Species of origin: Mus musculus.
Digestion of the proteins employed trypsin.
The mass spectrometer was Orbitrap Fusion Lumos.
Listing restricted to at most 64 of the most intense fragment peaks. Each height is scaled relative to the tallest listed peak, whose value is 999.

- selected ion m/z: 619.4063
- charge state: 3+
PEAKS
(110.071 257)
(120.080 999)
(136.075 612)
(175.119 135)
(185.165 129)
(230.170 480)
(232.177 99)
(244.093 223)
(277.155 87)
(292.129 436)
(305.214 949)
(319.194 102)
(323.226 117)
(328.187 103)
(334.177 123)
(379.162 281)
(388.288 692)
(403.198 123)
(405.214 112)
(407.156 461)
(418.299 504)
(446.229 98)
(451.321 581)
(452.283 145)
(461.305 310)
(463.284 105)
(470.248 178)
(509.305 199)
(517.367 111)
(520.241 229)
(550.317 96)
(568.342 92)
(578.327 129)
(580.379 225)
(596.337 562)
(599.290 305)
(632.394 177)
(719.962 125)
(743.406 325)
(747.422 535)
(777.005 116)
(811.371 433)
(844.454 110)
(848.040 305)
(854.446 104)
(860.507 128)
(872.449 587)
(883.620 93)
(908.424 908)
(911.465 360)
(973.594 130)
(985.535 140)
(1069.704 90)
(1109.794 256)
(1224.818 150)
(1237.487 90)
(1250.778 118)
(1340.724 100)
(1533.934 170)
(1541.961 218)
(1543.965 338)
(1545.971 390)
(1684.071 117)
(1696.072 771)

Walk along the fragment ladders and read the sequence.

Neutral mass 1855.197 Da (precursor m/z 619.4063, 3+).

With water plus a proton (19.018) as the starting point, the y ladder from the C-terminus reads:
y1 451.321: +432.303 = K(+304.21)
y2 883.620: +432.299 = K(+304.21)
y4 1109.794: +226.174 = maybe L/I + L/I
y5 1224.818: +115.024 = D
Difference between MH+ and the last y ion: 631.39 = a gap of unknown composition

b ladder, starting at 1.007 for a proton, read from the N-terminus:
b1 418.299: +417.292 = L/I with the terminal +304.21
b2 517.367: +99.068 = V
b3 632.394: +115.027 = D
b4 747.422: +115.028 = D
b5 860.507: +113.085 = L/I
b6 973.594: +113.087 = L/I
From: last b ion; to: whole peptide (MH+ - H2O); difference: 864.60 = maybe K(+304.21) + K(+304.21)

The sequence assigned to this spectrum is (tmtpro)-LVDDILK(tmtpro)K(tmtpro), and its computed mass is 1855.196 Da. Telling L from I takes more than these masses.

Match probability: 99%
Matched peaks: 305.214 tag ion; 418.299 b1; 451.321 y1; 517.367 b2; 632.394 b3; 719.962 y7++; 747.422 b4; 860.507 b5; 883.620 y2; 973.594 b6; 1109.794 y4; 1224.818 y5